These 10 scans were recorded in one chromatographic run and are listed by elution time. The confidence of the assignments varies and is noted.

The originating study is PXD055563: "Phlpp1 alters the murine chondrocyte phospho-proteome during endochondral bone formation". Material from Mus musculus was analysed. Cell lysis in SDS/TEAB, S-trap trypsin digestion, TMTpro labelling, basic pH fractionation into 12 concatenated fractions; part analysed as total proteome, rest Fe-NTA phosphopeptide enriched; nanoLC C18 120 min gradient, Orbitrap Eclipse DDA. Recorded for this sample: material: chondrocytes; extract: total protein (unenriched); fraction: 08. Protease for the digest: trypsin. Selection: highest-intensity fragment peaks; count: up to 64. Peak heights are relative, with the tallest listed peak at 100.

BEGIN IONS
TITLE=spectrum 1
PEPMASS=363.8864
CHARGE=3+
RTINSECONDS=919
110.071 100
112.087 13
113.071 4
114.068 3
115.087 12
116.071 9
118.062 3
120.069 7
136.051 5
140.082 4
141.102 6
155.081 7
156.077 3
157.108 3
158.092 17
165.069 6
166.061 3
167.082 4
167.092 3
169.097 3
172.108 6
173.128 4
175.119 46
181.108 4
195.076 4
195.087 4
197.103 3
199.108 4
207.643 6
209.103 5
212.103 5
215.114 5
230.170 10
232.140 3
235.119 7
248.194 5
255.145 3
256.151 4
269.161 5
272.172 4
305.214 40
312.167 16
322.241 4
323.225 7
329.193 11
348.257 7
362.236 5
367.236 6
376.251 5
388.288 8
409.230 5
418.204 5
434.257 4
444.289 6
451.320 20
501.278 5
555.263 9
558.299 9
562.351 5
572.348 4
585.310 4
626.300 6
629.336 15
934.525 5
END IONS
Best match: [+304.2071]-RAGATPGR, probability 95%
PTMs: a TMTpro tag on the N-terminus
Monoisotopic mass: 1088.6375 Da
Bond coverage: 6 of 7
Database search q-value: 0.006
Species: Mus musculus
Labelled peaks: 175.119: y1+, 305.214: cleaved tag, 158.092: y1-NH3+, 312.167: y3-NH3+, 629.336: y7+, 112.087: imm. R-NH3, 329.193: y3+, 558.299: y6+, 501.278: y5+, 215.114: y2-NH3+, 572.348: b3-NH3+, 232.140: y2+, 157.108: y1-H2O+

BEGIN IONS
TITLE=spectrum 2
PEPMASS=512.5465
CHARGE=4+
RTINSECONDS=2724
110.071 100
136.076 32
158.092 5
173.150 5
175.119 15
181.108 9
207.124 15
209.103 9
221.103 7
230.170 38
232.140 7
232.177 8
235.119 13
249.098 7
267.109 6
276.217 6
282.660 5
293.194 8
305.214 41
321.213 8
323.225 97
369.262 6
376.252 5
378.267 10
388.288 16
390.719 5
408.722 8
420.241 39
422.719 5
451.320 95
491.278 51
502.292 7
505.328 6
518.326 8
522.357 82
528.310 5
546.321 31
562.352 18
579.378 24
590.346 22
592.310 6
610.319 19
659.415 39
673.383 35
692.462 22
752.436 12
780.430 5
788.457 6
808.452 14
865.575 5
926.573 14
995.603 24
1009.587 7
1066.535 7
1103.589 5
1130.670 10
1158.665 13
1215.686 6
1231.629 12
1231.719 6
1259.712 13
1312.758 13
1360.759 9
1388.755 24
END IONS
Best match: not identified

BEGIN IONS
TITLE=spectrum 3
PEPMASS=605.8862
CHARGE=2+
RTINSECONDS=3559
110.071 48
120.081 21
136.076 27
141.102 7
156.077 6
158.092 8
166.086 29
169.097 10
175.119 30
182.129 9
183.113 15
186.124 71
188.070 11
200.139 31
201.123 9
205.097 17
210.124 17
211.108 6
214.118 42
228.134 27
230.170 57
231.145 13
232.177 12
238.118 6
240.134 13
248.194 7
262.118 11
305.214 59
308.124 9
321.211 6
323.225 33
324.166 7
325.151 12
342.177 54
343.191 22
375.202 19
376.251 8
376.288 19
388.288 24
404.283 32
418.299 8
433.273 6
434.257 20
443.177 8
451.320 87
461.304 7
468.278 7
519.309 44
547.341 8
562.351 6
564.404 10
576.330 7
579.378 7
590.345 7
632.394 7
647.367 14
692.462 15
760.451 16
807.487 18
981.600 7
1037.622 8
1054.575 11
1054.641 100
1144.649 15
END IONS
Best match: no reliable match

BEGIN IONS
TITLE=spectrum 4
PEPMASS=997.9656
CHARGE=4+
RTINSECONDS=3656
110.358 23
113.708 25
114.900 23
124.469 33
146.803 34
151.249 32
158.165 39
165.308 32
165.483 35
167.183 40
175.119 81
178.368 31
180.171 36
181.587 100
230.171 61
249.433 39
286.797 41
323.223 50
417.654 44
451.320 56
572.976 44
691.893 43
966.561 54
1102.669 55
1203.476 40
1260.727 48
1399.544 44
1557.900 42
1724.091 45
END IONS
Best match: no reliable match

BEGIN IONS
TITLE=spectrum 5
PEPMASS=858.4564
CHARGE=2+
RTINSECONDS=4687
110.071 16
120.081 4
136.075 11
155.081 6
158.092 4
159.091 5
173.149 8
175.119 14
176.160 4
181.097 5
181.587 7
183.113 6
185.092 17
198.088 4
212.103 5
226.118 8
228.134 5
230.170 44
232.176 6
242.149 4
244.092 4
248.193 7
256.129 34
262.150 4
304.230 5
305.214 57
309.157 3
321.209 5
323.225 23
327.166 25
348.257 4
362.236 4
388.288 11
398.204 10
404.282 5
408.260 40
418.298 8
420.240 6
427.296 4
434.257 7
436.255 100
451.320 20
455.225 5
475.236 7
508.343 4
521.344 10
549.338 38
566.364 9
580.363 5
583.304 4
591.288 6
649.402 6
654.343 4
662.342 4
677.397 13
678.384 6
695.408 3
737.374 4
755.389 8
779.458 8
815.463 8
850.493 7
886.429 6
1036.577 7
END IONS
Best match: [+42.0106]-AAAAAGPGAWAAQEK[+304.2071], probability 95%
PTMs: acetylation on the N-terminus and a TMTpro tag on K15
Monoisotopic mass: 1714.8963 Da
Bond coverage: 10 of 14
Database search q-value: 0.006
Species: Mus musculus
Labelled peaks: 305.214: cleaved tag, 256.129: b3+, 327.166: b4+, 451.320: y1+, 185.092: b2+, 398.204: b5+, 779.458: y4+, 226.118: internal AGP, 850.493: y5+, 1036.577: y6+, 591.288: b8-H2O+, 580.363: y2+, 212.103: internal GPG, 228.134: a3+, 455.225: b6+, 159.091: imm. W, 309.157: b4-H2O+

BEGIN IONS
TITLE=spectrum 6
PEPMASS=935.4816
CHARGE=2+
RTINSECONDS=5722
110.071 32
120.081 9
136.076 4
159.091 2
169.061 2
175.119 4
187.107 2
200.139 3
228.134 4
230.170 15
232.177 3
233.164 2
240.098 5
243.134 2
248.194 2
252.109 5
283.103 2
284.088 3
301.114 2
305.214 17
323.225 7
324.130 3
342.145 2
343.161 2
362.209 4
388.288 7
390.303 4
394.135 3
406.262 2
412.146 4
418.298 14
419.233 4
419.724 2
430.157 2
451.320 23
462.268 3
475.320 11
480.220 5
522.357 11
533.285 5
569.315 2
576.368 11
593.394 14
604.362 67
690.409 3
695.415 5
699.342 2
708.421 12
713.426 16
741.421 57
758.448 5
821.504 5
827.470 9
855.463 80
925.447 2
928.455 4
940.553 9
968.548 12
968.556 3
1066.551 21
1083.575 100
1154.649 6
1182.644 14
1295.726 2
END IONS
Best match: no reliable match

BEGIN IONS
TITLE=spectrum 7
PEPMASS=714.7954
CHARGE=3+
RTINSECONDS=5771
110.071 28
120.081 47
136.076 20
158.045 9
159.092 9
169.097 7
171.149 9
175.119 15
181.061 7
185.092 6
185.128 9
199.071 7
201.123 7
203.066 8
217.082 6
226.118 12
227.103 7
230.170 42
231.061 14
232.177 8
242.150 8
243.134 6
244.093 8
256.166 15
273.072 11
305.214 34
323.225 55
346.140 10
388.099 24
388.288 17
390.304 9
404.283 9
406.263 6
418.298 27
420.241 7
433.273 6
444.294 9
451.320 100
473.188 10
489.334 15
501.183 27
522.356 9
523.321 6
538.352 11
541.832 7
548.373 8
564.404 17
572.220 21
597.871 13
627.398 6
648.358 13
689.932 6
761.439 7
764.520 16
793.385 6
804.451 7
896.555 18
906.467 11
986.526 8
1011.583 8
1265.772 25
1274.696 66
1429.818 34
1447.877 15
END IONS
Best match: [+304.2071]-K[+304.2071]EQSLALSILK[+304.2071], probability 70%
Labelled peaks: 451.320: y1+, 305.214: cleaved tag, 1265.772: b6+, 564.404: y2+, 764.520: y4+, 1447.877: b8-H2O+, 597.871: b5++, 522.356: y7-H2O++, 689.932: b7++

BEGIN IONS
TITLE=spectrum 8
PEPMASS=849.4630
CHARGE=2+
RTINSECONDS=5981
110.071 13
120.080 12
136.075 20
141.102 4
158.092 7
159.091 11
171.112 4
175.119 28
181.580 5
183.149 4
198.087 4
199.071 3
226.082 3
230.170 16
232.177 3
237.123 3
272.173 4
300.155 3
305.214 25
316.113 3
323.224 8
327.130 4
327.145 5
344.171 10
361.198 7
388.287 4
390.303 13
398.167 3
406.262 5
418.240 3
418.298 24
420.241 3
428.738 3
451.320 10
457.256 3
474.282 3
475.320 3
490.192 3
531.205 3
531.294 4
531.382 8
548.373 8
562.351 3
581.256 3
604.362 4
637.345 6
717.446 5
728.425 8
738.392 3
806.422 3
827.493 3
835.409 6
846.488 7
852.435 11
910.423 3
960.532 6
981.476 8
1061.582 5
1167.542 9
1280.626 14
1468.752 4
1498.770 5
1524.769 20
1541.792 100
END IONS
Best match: [+304.2071]-LLGDSTFEWVAR, probability 65%
Labelled peaks: 175.119: y1+, 305.214: cleaved tag, 418.298: b1+, 1280.626: y11+, 390.303: a1+, 120.080: imm. F, 159.091: imm. W, 1167.542: y10+, 531.382: b2+, 158.092: y1-NH3+

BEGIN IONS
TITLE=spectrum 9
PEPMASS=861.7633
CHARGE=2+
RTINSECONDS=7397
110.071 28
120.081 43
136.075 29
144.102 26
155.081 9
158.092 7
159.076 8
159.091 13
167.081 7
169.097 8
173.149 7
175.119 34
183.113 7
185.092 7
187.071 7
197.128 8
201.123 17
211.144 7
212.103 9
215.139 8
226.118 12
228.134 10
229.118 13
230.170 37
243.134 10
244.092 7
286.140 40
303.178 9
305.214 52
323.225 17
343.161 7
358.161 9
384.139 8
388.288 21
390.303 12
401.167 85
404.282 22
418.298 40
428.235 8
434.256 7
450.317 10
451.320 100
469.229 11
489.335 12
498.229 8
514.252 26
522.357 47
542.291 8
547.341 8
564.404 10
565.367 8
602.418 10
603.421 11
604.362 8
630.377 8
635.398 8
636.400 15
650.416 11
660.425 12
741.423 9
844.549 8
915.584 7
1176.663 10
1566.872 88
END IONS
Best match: unknown

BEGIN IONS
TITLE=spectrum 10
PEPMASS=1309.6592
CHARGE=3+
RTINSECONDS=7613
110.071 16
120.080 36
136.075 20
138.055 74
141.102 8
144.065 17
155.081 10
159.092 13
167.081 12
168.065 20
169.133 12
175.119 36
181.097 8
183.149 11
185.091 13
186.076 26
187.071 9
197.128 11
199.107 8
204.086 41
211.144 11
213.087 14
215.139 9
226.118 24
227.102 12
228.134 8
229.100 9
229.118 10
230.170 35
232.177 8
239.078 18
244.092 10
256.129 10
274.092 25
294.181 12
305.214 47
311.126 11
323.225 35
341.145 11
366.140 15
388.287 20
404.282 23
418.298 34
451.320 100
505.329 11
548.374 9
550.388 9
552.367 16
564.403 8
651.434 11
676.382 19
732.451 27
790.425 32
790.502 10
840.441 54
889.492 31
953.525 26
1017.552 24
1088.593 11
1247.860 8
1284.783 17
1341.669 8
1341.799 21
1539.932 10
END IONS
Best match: unidentified